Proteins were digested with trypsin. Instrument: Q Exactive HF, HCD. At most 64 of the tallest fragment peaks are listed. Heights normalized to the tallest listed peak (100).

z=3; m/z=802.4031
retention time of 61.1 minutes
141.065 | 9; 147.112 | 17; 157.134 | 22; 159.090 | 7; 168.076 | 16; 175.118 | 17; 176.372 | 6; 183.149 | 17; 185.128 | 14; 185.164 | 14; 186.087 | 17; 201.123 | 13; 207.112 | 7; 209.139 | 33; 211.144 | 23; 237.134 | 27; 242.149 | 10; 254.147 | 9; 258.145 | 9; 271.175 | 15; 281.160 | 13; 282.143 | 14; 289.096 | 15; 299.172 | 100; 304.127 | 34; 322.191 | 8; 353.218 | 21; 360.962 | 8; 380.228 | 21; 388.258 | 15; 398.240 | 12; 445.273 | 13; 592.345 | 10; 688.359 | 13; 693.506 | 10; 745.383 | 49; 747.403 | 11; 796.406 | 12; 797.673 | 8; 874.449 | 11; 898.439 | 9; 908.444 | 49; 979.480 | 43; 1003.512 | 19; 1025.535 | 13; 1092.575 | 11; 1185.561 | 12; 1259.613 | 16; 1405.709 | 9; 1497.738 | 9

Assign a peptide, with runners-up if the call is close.
ALSAVHTPTFC[Carbamidomethyl]QLAYGQDGQLK, 99%

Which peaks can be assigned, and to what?
299.172,internal-GQL
745.383,y7
908.444,y8
979.480,y9
157.134,a2
147.112,y1
388.258,y3
185.128,b2
1025.535,b10
688.359,y6
281.160,b6-H2O++
445.273,y4
1185.561,b11
796.406,parent-H2O+++
1092.575,y10
1497.738,b14
254.147,b3-H2O
258.145,internal-SAV

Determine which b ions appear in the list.
b2, b10, b11 and b14.

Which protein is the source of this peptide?
Ribonucleoprotein PTB-binding 1 (RAVER1, A0A3Q1MGH1), residues 258 to 279.